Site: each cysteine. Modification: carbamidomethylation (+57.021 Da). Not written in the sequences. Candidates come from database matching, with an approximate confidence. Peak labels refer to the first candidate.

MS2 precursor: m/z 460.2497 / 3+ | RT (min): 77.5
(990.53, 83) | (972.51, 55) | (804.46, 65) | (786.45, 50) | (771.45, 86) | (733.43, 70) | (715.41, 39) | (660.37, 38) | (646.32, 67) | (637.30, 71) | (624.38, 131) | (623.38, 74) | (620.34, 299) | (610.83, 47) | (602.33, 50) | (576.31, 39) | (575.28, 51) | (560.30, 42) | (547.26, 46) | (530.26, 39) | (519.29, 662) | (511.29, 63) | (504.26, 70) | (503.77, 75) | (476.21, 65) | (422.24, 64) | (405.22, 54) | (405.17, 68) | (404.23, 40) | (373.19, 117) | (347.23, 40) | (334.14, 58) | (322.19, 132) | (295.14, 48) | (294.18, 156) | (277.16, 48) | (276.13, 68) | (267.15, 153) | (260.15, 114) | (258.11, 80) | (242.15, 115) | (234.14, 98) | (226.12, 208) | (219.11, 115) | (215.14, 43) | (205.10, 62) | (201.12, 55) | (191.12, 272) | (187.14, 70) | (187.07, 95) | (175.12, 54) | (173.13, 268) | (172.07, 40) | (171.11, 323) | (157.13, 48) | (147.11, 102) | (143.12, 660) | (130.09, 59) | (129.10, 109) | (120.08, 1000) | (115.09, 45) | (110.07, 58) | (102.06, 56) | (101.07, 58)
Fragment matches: 101.07 is imm(Q), 102.06 is imm(E), 120.08 is imm(F), 129.10 is y1-H2O, 130.09 is y1-NH3, 143.12 is a2, 147.11 is y1, 171.11 is b2, 187.07 is int. GE, 187.14 is int. LT-CO, 191.12 is int. AF-CO, 205.10 is int. FG, 215.14 is int. LT, 219.11 is int. AF, 226.12 is int. PQ, 242.15 is b3, 258.11 is int. GEA, 260.15 is y4++, 276.13 is int. QF, 277.16 is y2-NH3, 294.18 is y2, 334.14 is int. FGE, 373.19 is int. PQF, 404.23 is y3-H2O, 422.24 is y3, 519.29 is y4, 575.28 is b6, 602.33 is y5-H2O, 620.34 is y5, 646.32 is b7, 715.41 is y6-H2O, 733.43 is y6, 786.45 is y7-H2O, 804.46 is y7, 972.51 is y9-H2O, 990.53 is y9
Sequence: AVAFGEALTPQFK, firm
Modified residues: none | Formula: C65H99N15O18 | Precursor error: -1.4 ppm | From protein: Serine hydroxymethyltransferase (glyA, A0A3G8M4P7) | Residues: 275-287 | Neutral mass: 1377.727 Da | Stretches of unproven order: A1-V2, G5-E6

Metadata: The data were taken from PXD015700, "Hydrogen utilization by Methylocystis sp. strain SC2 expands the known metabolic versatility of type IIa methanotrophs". Sample origin: Methylocystis hydrogenophila. Recorded for this sample: strain: SC2; material: cells. The digest was prepared with trypsin. Instrument of acquisition: Q Exactive.